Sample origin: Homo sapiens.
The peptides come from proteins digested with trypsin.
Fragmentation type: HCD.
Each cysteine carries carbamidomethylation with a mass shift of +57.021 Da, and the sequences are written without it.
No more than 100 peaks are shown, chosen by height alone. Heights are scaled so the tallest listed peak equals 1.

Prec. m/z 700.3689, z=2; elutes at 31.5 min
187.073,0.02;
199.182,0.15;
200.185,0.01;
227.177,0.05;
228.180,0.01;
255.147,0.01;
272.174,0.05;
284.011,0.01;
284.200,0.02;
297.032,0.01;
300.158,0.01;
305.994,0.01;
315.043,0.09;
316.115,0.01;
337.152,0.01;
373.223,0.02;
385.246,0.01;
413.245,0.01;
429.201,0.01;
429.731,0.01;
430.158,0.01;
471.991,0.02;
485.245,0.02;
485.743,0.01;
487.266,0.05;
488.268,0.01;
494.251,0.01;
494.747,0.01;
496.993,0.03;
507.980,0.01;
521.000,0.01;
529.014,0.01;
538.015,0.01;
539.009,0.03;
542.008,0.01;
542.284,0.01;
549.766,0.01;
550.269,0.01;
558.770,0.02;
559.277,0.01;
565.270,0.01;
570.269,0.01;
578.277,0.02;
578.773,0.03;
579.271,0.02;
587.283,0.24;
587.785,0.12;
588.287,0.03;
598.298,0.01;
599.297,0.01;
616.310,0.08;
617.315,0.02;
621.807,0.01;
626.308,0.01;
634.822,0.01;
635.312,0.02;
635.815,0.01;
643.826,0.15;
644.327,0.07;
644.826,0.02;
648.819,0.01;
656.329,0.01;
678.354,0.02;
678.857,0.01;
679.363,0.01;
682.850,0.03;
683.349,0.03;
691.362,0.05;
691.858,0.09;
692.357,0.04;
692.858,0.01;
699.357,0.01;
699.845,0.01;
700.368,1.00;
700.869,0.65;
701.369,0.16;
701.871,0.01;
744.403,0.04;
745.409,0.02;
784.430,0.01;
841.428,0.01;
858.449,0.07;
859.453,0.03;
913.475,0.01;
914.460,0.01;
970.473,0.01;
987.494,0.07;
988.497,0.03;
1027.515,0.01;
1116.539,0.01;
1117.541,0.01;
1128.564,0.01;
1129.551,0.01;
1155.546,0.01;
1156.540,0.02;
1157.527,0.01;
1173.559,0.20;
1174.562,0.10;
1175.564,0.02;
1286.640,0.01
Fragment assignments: int GE = 187.073, a2 = 199.182, a2 13C = 200.185, b2 = 227.177, b2 13C = 228.180, y2-NH3 = 255.147, y2 = 272.174, b3 = 284.200, int LGE = 300.158, int GEE = 316.115, y3 = 373.223, a4 = 385.246, b4 = 413.245, int LGEE = 429.201, y7++ = 429.731, int GEEN = 430.158, y8-H2O++ = 485.245, y8-H2O++ 13C = 485.743, y4 = 487.266, y4 13C = 488.268, y8++ = 494.251, b5 = 542.284, y9-H2O++ = 549.766, y9-H2O++ 13C = 550.269, y9++ = 558.770, y9++ 13C = 559.277, y10-H2O++ = 578.277, y10-NH3++ = 578.773, y10-NH3++ 13C = 579.271, y10++ = 587.283, y10++ 13C = 587.785, y10++ 13C2 = 588.287, y5-H2O = 598.298, y5-H2O 13C = 599.297, y5 = 616.310, y5 13C = 617.315, y11-H2O++ = 634.822, y11-NH3++ = 635.312, y11-NH3++ 13C = 635.815, y11++ = 643.826, y11++ 13C = 644.327, y11++ 13C2 = 644.826, b6 = 656.329, precursor-H2O++ = 691.362, precursor-NH3++ = 691.858, precursor-NH3++ 13C = 692.357, precursor-NH3++ 13C2 = 692.858, precursor++ = 700.368, precursor++ 13C = 700.869, precursor++ 13C2 = 701.369, precursor++ 13C3 = 701.871, y6 = 744.403, y6 13C = 745.409, b7 = 784.430, y7-NH3 = 841.428, y7 = 858.449, y7 13C = 859.453, b8 = 913.475, y8-NH3 = 970.473, y8 = 987.494, y8 13C = 988.497, b9 = 1027.515, y9 = 1116.539, y9 13C = 1117.541, b10 = 1128.564, y10-H2O = 1155.546, y10-NH3 = 1156.540, y10 = 1173.559, y10 13C = 1174.562, y10 13C2 = 1175.564, y11 = 1286.640
Top candidate: LLGEENKENTPR
P(correct): 0.99
Modified residues: none; Elemental formula: C58H98N18O22; Calculated monoisotopic mass: 1398.7103 Da; Share of listed intensity explained: 91%; Protein: Matrix extracellular phosphoglycoprotein (MEPE, Q9NQ76); Species: Homo sapiens; Precursor neutral mass: 1398.723 Da